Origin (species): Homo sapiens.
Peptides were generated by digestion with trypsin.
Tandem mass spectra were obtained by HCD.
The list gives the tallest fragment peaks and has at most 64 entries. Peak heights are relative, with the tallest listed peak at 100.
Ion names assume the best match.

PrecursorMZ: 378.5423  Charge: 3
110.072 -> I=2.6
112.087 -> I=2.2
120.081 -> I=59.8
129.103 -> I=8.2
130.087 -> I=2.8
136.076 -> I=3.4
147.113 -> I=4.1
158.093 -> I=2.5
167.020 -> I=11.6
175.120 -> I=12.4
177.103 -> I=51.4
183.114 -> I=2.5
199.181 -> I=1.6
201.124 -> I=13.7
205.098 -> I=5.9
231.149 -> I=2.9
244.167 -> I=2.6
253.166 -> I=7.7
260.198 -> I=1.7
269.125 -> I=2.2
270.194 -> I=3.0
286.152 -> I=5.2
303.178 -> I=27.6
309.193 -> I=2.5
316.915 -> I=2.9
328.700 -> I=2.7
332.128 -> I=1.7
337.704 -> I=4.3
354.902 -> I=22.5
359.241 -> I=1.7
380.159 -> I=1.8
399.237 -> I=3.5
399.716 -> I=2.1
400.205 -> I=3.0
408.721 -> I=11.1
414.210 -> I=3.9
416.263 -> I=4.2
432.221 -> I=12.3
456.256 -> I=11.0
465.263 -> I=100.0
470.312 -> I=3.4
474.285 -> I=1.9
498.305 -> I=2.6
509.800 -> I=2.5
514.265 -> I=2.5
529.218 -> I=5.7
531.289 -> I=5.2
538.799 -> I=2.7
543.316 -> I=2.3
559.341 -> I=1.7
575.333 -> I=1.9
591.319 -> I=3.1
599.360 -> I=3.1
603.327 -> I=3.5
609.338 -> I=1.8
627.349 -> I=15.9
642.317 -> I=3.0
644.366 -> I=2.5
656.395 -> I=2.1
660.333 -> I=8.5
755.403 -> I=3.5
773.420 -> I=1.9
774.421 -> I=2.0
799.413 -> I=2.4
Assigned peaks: y1 +R (175.120), y2 +Q (303.178), y3 +E (432.221), y4 +V (531.289), y5 +E (660.333), y6++ +R (408.721), y7++ +L (465.263), y8++ +F (538.799), b2 +GF (205.098), b4 +LR (474.285), b5 +E (603.327), y1-NH3 (158.093), y2-NH3 (286.152), y3-H2O (414.210), y4-NH3 (514.265), y5-H2O (642.317), y6-NH3 (799.413), y6-H2O++ (399.716), y6-NH3++ (400.205), y7-H2O++ (456.256), a2 (177.103), a5 (575.333), internal-LR (270.194), internal-LRE (399.237), internal-LREV (498.305), imm(R-NH3) (112.087), imm(F) (120.081)
Possible sequences:
1) GFLREVEQR [0.99]
Elemental formula: C49H80N16O15 | Theoretical neutral mass: 1132.5989 Da | Precursor error: +5.4 ppm | Share of listed intensity explained: 68% | Bond coverage: 8 of 8 | Stretches of unproven order: none